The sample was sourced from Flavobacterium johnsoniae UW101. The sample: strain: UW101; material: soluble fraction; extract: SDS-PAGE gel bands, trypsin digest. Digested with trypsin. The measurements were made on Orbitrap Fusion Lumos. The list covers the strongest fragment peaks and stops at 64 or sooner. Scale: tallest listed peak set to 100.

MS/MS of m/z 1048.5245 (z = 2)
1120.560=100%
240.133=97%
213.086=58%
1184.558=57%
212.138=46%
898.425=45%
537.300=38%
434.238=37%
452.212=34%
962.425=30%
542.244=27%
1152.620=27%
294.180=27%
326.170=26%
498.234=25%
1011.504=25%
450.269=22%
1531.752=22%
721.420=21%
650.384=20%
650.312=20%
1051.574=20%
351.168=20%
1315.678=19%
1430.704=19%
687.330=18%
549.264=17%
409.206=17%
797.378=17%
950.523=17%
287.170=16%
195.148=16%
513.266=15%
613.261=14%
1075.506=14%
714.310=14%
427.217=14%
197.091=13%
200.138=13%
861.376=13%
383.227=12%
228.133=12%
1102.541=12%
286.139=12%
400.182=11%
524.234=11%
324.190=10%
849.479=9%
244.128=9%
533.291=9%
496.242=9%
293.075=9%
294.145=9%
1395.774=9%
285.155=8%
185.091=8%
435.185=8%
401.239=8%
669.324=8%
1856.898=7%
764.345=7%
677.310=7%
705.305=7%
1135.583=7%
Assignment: (+26.02)-VNPDLTDYTTTQALSGVFK
Conf.: 0.75
Also possible: another sequence or form (0.25)
Measured neutral mass: 2095.034 Da
Assignments: 294.180 y2 | 450.269 y4 | 537.300 y5 | 650.384 y6 | 721.420 y7 | 849.479 y8 | 950.523 y9 | 1051.574 y10 | 1152.620 y11 | 1315.678 y12 | 1430.704 y13 | 1531.752 y14 | 240.133 b2 | 452.212 b4 | 435.185 b4-NH3 | 764.345 b7-NH3 | 212.138 a2 | 244.128 int SGV | 326.170 int PDL | 427.217 int PDLT | 542.244 int PDLTD | 705.305 int PDLTDY